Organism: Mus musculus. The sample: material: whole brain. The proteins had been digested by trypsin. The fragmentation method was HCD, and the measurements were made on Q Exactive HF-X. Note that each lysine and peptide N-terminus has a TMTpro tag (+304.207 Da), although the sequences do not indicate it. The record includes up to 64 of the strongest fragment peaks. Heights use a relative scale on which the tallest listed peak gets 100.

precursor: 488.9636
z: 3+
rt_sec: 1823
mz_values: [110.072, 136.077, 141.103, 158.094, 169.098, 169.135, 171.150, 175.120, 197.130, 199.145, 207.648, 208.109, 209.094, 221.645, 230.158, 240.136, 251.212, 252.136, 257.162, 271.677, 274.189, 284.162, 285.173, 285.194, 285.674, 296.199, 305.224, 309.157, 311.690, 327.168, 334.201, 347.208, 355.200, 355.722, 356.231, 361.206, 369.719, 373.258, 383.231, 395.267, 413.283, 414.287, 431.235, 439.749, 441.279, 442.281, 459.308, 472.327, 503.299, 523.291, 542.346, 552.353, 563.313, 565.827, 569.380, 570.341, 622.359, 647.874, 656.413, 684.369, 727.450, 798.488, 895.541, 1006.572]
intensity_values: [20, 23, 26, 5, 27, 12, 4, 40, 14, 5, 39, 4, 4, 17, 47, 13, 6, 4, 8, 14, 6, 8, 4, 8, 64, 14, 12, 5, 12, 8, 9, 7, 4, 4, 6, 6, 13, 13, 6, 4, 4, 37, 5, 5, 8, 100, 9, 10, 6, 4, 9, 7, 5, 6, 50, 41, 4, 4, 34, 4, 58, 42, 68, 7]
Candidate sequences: {"HQPAASPVVVR": "secure"}
Elemental formula: C59[13C]7H110N18[15N]2O17 | Monoisotopic mass: 1463.8533 Da | Error: +10.7 ppm | Share of listed intensity explained: 64% | Bond coverage: 9 of 10 | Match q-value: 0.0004 | Observed mass: 1463.869 Da | Residues the ladder does not order: H1-Q2
Fragment matches: y1 (175.120), y2 (274.189), y3 (373.258), y4 (472.327), y5 (569.380), y5++ (285.194), y6 (656.413), y7 (727.450), y8 (798.488), y9 (895.541), b2 (570.341), b2++ (285.674), b3++ (334.201), b4++ (369.719), y1-NH3 (158.094), y2-NH3 (257.162), y3-NH3 (356.231), y5-NH3 (552.353), y10-NH3 (1006.572), y10-H2O++ (503.299), b4-NH3++ (361.206), b6-H2O++ (439.749), a2 (542.346), int(PA-CO) (141.103), int(PA) (169.098), int(PV-CO) (169.135), int(VV-CO) (171.150), int(PV) (197.130), int(VV) (199.145), int(PAA) (240.136), int(SPV) (284.162), int(PVV) (296.199), int(PAAS) (327.168), int(ASPV) (355.200), int(SPVV) (383.231), int(PVVV) (395.267), int(PAASPV) (523.291), immonium H (110.072)